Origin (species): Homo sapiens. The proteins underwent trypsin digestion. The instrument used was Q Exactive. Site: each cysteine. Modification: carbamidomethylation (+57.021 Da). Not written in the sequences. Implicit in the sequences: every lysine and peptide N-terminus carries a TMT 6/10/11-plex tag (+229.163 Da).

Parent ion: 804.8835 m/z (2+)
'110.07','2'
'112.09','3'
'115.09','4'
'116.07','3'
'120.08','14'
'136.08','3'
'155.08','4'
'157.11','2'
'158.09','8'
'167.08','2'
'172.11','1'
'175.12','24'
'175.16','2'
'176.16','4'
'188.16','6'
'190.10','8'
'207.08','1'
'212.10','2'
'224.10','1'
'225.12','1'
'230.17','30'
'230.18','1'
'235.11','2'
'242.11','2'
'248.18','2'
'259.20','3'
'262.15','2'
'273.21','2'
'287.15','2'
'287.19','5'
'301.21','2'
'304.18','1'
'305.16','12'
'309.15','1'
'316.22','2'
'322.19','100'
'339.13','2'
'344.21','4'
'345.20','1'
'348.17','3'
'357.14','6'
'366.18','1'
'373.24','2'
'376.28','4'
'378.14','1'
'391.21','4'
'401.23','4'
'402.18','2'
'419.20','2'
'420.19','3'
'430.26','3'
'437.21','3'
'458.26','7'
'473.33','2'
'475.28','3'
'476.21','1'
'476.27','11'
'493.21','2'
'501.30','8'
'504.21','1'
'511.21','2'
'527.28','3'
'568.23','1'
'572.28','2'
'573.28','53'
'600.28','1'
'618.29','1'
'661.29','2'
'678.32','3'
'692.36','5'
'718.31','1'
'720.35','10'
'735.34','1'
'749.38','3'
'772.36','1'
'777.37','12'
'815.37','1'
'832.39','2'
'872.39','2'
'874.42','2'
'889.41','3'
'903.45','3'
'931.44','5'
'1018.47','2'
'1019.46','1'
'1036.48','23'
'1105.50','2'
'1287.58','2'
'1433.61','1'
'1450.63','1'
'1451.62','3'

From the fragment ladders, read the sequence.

The precursor's neutral mass is 1607.752 Da, given m/z 804.8835 and charge 2+.

y ions read from the C-terminal end; the starting point is water plus a proton (19.018):
y1 175.12: +156.10 = R
y2 322.19: +147.07 = F
y3 437.21: +115.02 = a gap consistent with D
y? 678.32: +241.11 = a gap of unknown composition
y? 735.34: +57.02 = G
y? 832.39: +97.05 = P
y? 889.41: +57.02 = G
y? 1036.48: +147.07 = F
Taking the last y ion from MH+ leaves 572.28 = a gap of unknown composition

b ladder, read from the N-terminal end, beginning with a proton (1.007):
b1 287.19: +286.18 = G with the terminal +229.16
b2 344.21: +57.02 = G
b3 401.23: +57.02 = G
b4 458.26: +57.03 = G
b5 573.28: +115.02 = a gap consistent with D
b6 720.35: +147.07 = F
b7 777.37: +57.02 = G
b8 874.42: +97.05 = P
b9 931.44: +57.02 = G
b? 1287.58: +356.14 = a gap of unknown composition
Step from the final b ion to the whole peptide (MH+ - H2O): 303.17 = possibly F + R (order not shown)

Partial sequence: GGGG[115.02 Da]FGPG[241.11 Da][115.02 Da]FR.

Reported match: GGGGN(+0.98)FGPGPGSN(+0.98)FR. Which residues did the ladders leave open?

Gap 115.02 -> N(+0.98) (115.027)
Gap 241.11 -> PGS (241.106)
Gap 115.02 -> N(+0.98) (115.027)
Whole peptide: calculated 1607.753 Da, measured 1607.752.

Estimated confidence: 99%
Marked peaks:
| m/z | ion |
|---|---|
| 112.09 | imm. R-NH3 |
| 120.08 | imm. F |
| 155.08 | int(GP) |
| 157.11 | y1-H2O |
| 158.09 | y1-NH3 |
| 175.12 | y1 |
| 212.10 | int(GPG) |
| 224.10 | int(PGS-H2O) |
| 230.17 | whole tag |
| 242.11 | int(PGS) |
| 259.20 | a1 |
| 287.19 | b1 |
| 304.18 | y2-H2O |
| 305.16 | y2-NH3 |
| 309.15 | int(GPGP) |
| 316.22 | a2 |
| 322.19 | y2 |
| 344.21 | b2 |
| 357.14 | int(PGSN(+0.98)) |
| 373.24 | a3 |
| 401.23 | b3 |
| 419.20 | y3-H2O |
| 420.19 | y3-NH3 |
| 430.26 | a4 |
| 437.21 | y3 |
| 458.26 | b4 |
| 504.21 | int(PGSN(+0.98)F) |
| 511.21 | int(PGPGSN(+0.98)) |
| 573.28 | b5 |
| 661.29 | y6-NH3 |
| 678.32 | y6 |
| 692.36 | a6 |
| 718.31 | y7-NH3 |
| 720.35 | b6 |
| 735.34 | y7 |
| 749.38 | a7 |
| 777.37 | b7 |
| 815.37 | y8-NH3 |
| 832.39 | y8 |
| 872.39 | y9-NH3 |
| 874.42 | b8 |
| 889.41 | y9 |
| 903.45 | a9 |
| 931.44 | b9 |
| 1018.47 | y10-H2O |
| 1019.46 | y10-NH3 |
| 1036.48 | y10 |
| 1287.58 | b13 |